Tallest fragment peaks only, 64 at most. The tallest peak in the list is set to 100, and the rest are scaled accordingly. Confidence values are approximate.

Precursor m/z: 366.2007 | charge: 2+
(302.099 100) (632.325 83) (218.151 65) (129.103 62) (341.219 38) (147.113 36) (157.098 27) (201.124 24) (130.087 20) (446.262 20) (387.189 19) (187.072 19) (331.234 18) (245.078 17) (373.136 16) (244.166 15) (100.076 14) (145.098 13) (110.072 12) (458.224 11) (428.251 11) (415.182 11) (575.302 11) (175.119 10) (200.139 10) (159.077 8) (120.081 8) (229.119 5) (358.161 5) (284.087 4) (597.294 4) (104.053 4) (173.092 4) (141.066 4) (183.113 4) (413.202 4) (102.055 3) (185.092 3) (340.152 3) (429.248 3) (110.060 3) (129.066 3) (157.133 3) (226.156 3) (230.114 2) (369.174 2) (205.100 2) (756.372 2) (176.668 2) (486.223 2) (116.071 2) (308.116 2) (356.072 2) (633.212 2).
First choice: VGEDIAK
Posterior probability: 99%
Mods: none
Formula: C31H54N8O12
Theoretical neutral mass: 730.3861 Da
Matched intensity: 72%
Cleavages seen: 6 of 6
Source protein: Large ribosomal subunit protein uL11 (rpl-12, Q9C285)
Observed mass: 730.387 Da
Order not shown by the fragments: none
Ions assigned: y(1) = 147.11, y(2) = 218.15, y(3) = 331.23, y(4) = 446.26, y(5) = 575.30, y(6) = 632.33, b(2) = 157.10, y(1)-17 = 130.09, y(2)-18 = 200.14, y(2)-17 = 201.12, y(4)-18 = 428.25, a(2) = 129.10, int GE-28 = 159.08, int GE = 187.07, int DI = 229.12, int ED = 245.08, int GED-18 = 284.09, int GED = 302.10, int EDI-18 = 340.15, int EDI = 358.16, int GEDI = 415.18, Imm-E = 102.06

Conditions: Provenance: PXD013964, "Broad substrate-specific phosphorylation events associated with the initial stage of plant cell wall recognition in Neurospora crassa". Source species: Neurospora crassa. The sample: strain: FGSC 2489; genotype: wild type; medium: Vogel's salts, pre-grown on 2% sucrose; treatment: cellobiose; dose: 0.5%; time: 2 minute. Enzyme used for proteolysis: trypsin. Note that the instrument was Q Exactive.